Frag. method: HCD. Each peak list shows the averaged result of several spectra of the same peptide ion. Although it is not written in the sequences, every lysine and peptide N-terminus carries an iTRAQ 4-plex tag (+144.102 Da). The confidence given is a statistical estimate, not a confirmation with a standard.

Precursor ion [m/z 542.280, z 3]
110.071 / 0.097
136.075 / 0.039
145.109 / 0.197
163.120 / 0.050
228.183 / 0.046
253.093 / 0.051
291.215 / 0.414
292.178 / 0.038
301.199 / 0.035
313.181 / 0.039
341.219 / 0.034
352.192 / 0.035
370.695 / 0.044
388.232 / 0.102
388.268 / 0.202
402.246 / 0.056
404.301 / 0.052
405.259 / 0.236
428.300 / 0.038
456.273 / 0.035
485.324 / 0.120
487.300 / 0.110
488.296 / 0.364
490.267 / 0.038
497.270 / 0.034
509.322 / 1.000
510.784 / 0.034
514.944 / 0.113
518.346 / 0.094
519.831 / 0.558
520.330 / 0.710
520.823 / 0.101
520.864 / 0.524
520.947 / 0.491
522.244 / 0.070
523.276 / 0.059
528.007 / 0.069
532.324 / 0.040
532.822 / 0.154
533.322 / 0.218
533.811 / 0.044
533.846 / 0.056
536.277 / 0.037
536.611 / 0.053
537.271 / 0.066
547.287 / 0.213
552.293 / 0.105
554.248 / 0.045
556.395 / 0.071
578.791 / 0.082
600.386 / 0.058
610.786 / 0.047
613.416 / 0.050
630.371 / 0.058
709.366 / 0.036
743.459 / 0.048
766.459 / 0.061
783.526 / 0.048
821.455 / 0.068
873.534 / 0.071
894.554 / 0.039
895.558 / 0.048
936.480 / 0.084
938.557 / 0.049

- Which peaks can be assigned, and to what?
  110.071  imm(H)
145.109  cleaved tag
291.215  y1
292.178  b1
388.232  y2-NH3
405.259  b2
488.296  y3-CH4SO
518.346  b3
520.947  parent-CH4SO+++
522.244  y8-CH4SO++
536.277  parent-H2O+++
536.611  parent-NH3+++
537.271  b8++
552.293  y3
554.248  y8++
610.786  b9++
821.455  b6
936.480  b7

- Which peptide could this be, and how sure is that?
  {"FILTSDDHM[Oxidation]NK": 0.99}